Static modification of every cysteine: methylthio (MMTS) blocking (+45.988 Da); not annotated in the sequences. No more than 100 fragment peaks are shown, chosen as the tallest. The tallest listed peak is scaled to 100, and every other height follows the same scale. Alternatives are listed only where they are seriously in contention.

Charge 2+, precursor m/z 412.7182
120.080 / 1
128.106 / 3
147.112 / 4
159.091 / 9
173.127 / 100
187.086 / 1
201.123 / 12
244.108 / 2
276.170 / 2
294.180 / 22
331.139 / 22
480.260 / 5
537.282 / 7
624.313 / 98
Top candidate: SISGWFK
Estimated confidence: 50%
Other possibilities: SLSGWFK, 50%
These differ only by I and L, which have the same mass.
Precursor neutral mass: 823.422 Da
Labelled peaks, assuming the first: imm F (120.080); y(1) (147.112); imm W (159.091); a(2) (173.127); b(2) (201.123); int(GW) (244.108); y(2)-H2O (276.170); y(2) (294.180); int(SGW) (331.139); y(3) (480.260); y(4) (537.282); y(5) (624.313)

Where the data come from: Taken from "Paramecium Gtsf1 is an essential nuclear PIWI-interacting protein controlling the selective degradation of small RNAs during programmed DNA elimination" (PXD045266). The sample analysed here came from Paramecium triaurelia. Recorded for this sample: strain: 51; material: whole cells; time: about 1.5 h before onset of autogamy; extract: anti-FLAG immunoprecipitation. Peptides were generated by digestion with trypsin. Acquisition was done on LTQ Orbitrap Elite.